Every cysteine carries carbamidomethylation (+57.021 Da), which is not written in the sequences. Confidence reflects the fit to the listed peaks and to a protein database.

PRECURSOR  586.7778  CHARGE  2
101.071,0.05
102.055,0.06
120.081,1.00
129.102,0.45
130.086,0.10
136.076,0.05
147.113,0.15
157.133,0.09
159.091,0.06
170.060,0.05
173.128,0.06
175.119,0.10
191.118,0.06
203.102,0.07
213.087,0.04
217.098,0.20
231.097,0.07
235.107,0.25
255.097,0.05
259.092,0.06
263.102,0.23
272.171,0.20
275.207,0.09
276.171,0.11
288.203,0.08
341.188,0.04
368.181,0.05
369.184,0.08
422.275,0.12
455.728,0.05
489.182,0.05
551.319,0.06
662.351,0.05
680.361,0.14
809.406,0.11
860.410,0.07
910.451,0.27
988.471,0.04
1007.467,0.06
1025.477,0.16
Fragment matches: 120.081 [imm F], 129.102 [y1-H2O+], 910.451 [y7+], 235.107 [a2+], 263.102 [b2+], 1025.477 [y8+], 147.113 [y1+], 680.361 [y5+], 422.275 [y3+], 276.171 [internal-FK], 809.406 [y6+], 130.086 [y1-NH3+], 275.207 [y2+], 231.097 [internal-TE], 203.102 [internal-TE-CO], 551.319 [y4+], 259.092 [internal-EE], 102.055 [imm E], 1007.467 [y8-H2O+], 455.728 [y7++], 489.182 [internal-TEEE], 662.351 [y5-H2O+], 213.087 [internal-TE-H2O]
Likeliest peptide: FDTEEEFKK
ID confidence: 0.99
Also possible: none
PTMs: none | Molecular formula: C53H77N11O19 | Theoretical neutral mass: 1171.5397 Da | Cleavages seen: 8 of 8 | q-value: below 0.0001 | Protein: Arginine--tRNA ligase, cytoplasmic (RARS1, P54136) | Residues: 280-288 | Species: Homo sapiens

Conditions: The sample was prepared from Homo sapiens. Sample details: strain: VCaP; material: prostate cancer cell line. Proteins were subjected to digestion with trypsin. Setup: Q Exactive Plus, HCD.